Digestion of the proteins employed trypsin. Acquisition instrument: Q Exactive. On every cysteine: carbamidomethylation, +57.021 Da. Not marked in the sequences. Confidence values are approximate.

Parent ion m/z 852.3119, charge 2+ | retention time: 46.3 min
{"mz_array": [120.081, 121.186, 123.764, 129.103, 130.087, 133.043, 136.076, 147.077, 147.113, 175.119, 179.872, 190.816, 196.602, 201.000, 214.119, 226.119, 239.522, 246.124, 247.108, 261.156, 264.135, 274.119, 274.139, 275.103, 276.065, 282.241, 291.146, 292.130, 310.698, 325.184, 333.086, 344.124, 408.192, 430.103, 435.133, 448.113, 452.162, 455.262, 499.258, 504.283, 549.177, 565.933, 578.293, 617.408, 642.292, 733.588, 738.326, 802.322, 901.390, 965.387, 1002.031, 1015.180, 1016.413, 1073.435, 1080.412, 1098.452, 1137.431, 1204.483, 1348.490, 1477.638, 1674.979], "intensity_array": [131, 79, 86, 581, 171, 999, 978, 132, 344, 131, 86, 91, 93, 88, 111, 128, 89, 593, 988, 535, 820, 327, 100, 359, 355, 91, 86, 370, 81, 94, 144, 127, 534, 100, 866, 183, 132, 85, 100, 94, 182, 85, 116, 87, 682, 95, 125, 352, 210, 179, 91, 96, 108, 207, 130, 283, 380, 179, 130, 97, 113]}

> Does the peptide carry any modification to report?
Yep: oxidation on M11.

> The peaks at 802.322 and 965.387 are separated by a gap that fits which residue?
Here the gap is 163.065, a match for tyrosine (Y) with its residue mass of 163.063.

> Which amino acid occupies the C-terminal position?
Lysine, K.

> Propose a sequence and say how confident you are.
1. QYCDGDYCSFM(+15.99)NK	0.99

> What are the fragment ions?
{"immonium F": 120.081, "y1-H2O": 129.103, "y1-NH3": 130.087, "immonium C(cam)": 133.043, "immonium Y": 136.076, "y1": 147.113, "y2": 261.156, "a2": 264.135, "b2-H2O": 274.119, "b2-NH3": 275.103, "int(CD)": 276.065, "b2": 292.130, "int(CDG)": 333.086, "y3": 408.192, "b3-NH3": 435.133, "int(CDGD)": 448.113, "b3": 452.162, "b4-H2O": 549.177, "y5-CH4SO": 578.293, "y5": 642.292, "y6-CH4SO": 738.326, "y6": 802.322, "y7-CH4SO": 901.390, "y7": 965.387, "y8-CH4SO": 1016.413, "y9-CH4SO": 1073.435, "y8": 1080.412, "y9": 1137.431, "y11-CH4SO": 1348.490}

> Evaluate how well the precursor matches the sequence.
theoretical_mz=852.3104; error=+1.8 ppm.

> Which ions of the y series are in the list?
y1, y2, y3, y5, y6, y7, y8 and y9.

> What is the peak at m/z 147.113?
Ion: y1. m/z: 147.113. Corresponds to the last residue (K), charge 1+.

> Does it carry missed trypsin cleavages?
Count: 0.